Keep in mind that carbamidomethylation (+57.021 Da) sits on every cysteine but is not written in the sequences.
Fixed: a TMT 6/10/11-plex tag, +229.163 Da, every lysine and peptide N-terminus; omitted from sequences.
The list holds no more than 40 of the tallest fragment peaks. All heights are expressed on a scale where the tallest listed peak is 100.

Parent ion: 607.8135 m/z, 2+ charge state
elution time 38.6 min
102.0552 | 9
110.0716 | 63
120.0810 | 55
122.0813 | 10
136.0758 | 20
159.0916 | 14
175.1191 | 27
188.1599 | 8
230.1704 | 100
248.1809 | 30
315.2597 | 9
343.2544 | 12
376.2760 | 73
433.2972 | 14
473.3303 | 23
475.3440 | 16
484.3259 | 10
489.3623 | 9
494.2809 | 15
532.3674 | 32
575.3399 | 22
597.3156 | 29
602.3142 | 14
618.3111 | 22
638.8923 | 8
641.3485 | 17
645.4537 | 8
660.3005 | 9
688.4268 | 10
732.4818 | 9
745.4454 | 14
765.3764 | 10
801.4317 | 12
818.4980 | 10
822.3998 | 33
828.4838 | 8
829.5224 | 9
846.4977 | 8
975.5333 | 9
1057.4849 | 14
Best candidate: LCDFGFAR (prob. 98%)
Mods: only the fixed ones
Chemical formula: C52[13C]4H84N13[15N]O14S
Calculated mass: 1213.6117 Da
Mass error: +0.6 ppm
Bonds covered: 5 of 7
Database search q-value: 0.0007
Peak assignments: 175.1191 y1; 597.3156 y5; 343.2544 b1; 618.3111 b3; 765.3764 b4; 822.3998 b5; 315.2597 a1; 120.0810 immonium F; 230.1704 intact tag

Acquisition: Sample source (organism): Homo sapiens. Sample conditions: run type: fraction series; material: synovial tissue; mixed groups: rheumatoid arthritis pools and osteoarthritis pools; extract: high pH reversed-phase peptide fraction. The digesting enzyme was trypsin. Recorded with HCD fragmentation (instrument: Q Exactive).